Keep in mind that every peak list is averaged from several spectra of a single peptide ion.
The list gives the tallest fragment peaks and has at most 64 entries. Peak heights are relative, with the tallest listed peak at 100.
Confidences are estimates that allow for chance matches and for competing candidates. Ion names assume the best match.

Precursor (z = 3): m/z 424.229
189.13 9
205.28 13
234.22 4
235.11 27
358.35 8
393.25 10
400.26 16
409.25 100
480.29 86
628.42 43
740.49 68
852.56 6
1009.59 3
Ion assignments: 205.28 is y3^2, 409.25 is y3, 480.29 is y4, 740.49 is y6, 1009.59 is y9-17
Suggested sequence: IMGTQLFAPHR - 90%
Modifications: none
Molecular formula: C57H91N17O14S
Theoretical neutral mass: 1269.6652 Da
Explained intensity: 69%
Backbone bonds with an ion: 3 of 10
Order taken from the database: I1-Q5, L6-F7, P9-R11

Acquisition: The sample under study is from Zea mays. Precursors were fragmented using HCD. Fragment tolerance: 0.5 m/z.